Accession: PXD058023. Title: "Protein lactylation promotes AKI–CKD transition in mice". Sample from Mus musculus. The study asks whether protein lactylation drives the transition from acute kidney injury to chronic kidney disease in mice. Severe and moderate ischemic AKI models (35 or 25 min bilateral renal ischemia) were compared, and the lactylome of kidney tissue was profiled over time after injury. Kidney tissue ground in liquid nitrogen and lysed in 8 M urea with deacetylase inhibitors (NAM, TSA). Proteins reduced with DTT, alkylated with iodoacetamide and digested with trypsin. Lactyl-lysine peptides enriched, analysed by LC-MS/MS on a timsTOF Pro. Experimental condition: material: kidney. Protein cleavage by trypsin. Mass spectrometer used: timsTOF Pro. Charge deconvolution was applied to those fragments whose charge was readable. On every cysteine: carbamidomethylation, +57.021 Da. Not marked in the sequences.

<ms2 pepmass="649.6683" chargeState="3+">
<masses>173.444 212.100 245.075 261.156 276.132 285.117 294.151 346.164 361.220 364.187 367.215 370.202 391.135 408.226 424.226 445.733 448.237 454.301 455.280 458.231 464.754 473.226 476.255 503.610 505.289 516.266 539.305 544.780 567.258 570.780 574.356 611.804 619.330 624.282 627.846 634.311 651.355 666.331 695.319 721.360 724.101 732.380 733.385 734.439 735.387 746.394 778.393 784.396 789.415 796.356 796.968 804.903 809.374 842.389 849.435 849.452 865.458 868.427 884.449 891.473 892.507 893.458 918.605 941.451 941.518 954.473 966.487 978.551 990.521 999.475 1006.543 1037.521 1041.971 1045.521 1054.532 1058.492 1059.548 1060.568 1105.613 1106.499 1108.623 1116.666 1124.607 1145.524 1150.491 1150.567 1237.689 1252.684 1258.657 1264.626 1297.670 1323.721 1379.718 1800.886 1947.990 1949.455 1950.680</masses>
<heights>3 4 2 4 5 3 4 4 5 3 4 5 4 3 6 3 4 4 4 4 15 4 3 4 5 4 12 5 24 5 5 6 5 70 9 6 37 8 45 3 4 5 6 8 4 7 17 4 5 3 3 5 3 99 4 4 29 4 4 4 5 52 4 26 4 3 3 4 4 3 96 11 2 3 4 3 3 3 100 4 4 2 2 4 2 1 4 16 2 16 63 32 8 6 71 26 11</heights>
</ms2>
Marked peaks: 276.132 internal FAG, 294.151 y2, 370.202 b3-H2O, 567.258 y4, 624.282 y5, 695.319 y6, 746.394 b6, 778.393 y7-CH4SO, 842.389 y7, 893.458 b7, 941.451 y8, 978.551 a8, 1006.543 b8, 1037.521 y9-NH3, 1054.532 y9, 1105.613 b9, 1252.684 b10, 1323.721 b11, 1800.886 b15
Proposed sequence: HLHSK[+86.0368]GFLVFAGCLM[+15.9949]K
ID confidence: 0.85
Mods: hydroxyisobutyrylation on K5 and oxidation on M15
Calculated mass: 1945.9906 Da
Precursor error: -3.9 ppm
Explained intensity: 53%
Cleavages seen: 9 of 15
Protein match: D-beta-hydroxybutyrate dehydrogenase, mitochondrial (Bdh1, Q80XN0)
Position in protein: 74-89
Taxon: Mus musculus